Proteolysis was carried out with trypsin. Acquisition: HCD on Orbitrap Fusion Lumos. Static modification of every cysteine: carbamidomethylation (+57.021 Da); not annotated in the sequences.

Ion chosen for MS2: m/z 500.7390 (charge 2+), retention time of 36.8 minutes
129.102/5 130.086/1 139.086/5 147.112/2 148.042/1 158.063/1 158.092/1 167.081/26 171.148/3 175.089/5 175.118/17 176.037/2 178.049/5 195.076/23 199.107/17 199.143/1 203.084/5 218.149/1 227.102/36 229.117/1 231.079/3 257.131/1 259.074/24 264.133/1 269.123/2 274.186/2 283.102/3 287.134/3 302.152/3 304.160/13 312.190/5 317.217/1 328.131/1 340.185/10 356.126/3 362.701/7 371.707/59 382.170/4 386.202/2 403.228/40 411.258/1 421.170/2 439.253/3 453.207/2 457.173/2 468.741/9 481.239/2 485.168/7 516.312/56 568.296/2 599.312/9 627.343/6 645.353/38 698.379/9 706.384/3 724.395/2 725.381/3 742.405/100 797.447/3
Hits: {"(-17.03)-QM(+15.99)PEIVER": "very strong"}
Molecular formula: C42H69N11O15S
Monoisotopic mass: 999.4695 Da
Precursor mass error: -6.1 ppm
Intensity explained: 81%
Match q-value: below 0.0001
Peak identities: {"y1-17": 158.092, "y1": 175.118, "b2-64": 195.076, "internal PE-28": 199.107, "internal PE": 227.102, "internal VE": 229.117, "a2": 231.079, "b2": 259.074, "y2-17": 287.134, "y2": 304.160, "a3": 328.131, "internal PEI": 340.185, "b3": 356.126, "y6-18^2": 362.701, "y6^2": 371.707, "y3-17": 386.202, "y3": 403.228, "b4-64": 421.170, "internal PEIV": 439.253, "a4": 457.173, "precursor-64^2": 468.741, "b4": 485.168, "y4": 516.312, "internal PEIVE": 568.296, "y5-18": 627.343, "y5": 645.353, "y6-18": 724.395, "y6-17": 725.381, "y6": 742.405}